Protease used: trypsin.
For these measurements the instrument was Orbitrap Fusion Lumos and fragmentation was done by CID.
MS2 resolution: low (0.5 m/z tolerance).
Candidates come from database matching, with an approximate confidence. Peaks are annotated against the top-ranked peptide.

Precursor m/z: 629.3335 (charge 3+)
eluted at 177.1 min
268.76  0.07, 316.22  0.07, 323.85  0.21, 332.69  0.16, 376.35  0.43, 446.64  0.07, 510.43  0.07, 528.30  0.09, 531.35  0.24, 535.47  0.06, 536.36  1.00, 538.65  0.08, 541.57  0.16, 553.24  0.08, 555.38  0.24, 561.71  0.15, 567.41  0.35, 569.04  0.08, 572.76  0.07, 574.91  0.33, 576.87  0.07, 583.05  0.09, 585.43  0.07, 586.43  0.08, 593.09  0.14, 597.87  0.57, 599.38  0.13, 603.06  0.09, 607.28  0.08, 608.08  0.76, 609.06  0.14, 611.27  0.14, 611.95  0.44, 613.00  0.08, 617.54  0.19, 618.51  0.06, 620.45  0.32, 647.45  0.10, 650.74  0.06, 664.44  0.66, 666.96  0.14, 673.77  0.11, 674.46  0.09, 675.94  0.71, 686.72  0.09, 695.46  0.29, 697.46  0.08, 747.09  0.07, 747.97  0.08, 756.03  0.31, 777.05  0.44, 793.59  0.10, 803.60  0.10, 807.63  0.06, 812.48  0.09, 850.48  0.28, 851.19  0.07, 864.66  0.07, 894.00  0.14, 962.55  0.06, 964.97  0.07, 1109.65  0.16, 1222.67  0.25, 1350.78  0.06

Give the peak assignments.
ion	m/z
y1	376.35
y2	536.36
y2²⁺	268.76
y3	664.44
y3²⁺	332.69
y6²⁺	531.35
y7²⁺	574.91
y9²⁺	695.46
y10²⁺	777.05
y11²⁺	850.48
y11³⁺	567.41
y12²⁺	894.00
b8	962.55
b9	1109.65
b9²⁺	555.38
b10	1222.67
b10²⁺	611.95
b11	1350.78
b11²⁺	675.94
b12²⁺	756.03
y3-NH3	647.45
b3-H2O	316.22
b5-H2O	607.28
b10-H2O²⁺	603.06
b11-H2O²⁺	666.96
b12-H2O²⁺	747.09

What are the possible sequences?
#1 VSFYQLSHFLQC[Carbamidomethyl]K[TMT6plex] (almost certain, 99%)

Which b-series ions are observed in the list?
b8, b9, b10, b11 and b12.

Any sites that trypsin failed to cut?
No.

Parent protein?
Sarcoplasmic/endoplasmic reticulum calcium ATPase 2 (ATP2A2, P16615), residues 864 to 876.

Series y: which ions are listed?
y1, y2, y3, y6, y7, y9, y10, y11 and y12.